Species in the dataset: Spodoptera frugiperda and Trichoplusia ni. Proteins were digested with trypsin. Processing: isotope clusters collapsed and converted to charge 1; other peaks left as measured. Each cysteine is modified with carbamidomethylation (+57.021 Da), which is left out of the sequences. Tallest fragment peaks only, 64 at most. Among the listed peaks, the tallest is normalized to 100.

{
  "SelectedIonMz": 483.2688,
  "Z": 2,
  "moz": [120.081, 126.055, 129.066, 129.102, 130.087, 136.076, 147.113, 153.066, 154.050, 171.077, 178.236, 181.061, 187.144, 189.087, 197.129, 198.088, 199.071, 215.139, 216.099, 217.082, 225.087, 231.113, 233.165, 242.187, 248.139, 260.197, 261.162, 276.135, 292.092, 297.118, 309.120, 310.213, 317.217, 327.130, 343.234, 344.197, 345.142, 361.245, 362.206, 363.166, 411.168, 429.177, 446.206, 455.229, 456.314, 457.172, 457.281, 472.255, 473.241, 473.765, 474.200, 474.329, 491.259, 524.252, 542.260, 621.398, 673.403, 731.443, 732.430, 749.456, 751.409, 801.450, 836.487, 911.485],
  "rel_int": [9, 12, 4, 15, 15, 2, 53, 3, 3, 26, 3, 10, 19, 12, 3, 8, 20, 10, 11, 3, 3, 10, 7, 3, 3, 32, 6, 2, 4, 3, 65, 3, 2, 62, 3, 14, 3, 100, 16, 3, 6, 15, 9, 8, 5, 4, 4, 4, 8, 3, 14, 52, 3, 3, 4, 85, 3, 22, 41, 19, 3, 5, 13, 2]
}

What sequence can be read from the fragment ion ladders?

The precursor at m/z 483.2688, charge 2+, has a neutral mass of 964.523 Da.

For the y series, read from the C-terminus and start from water plus a proton (19.018):
y1 147.113: +128.095 = K
y2 260.197: +113.084 = L/I
y3 361.245: +101.048 = T
y4 474.329: +113.084 = L/I
y5 621.398: +147.069 = F
y6 749.456: +128.058 = Q
y7 836.487: +87.031 = S
MH+ - last y ion: 129.04 = E

b ladder (N-terminus first), start = proton (1.007):
b2 217.082: +216.075 = a gap (could be D + T, or E + S, in either order)
b3 345.142: +128.060 = Q

The spectrum is assigned to ESQFITIK, calculated mass 964.523 Da. The masses do not tell L from I, so that choice is not read from the ladders.

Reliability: firm, 99%
Fragment annotation:
| m/z | ion |
|---|---|
| 120.081 | immonium F |
| 129.102 | y1-H2O |
| 130.087 | y1-NH3 |
| 147.113 | y1 |
| 187.144 | int(IT-CO) |
| 189.087 | a2 |
| 197.129 | int(IT-H2O) |
| 198.088 | int(SQ-H2O) |
| 199.071 | b2-H2O |
| 215.139 | int(IT) |
| 216.099 | int(SQ) |
| 217.082 | b2 |
| 233.165 | int(FI-CO) |
| 242.187 | y2-H2O |
| 248.139 | int(QF-CO) |
| 260.197 | y2 |
| 261.162 | int(FI) |
| 276.135 | int(QF) |
| 327.130 | b3-H2O |
| 343.234 | y3-H2O |
| 344.197 | int(FIT-H2O) |
| 345.142 | b3 |
| 361.245 | y3 |
| 362.206 | int(FIT) |
| 363.166 | int(SQF) |
| 456.314 | y4-H2O |
| 474.200 | b4-H2O |
| 474.329 | y4 |
| 621.398 | y5 |
| 731.443 | y6-H2O |
| 732.430 | y6-NH3 |
| 749.456 | y6 |
| 836.487 | y7 |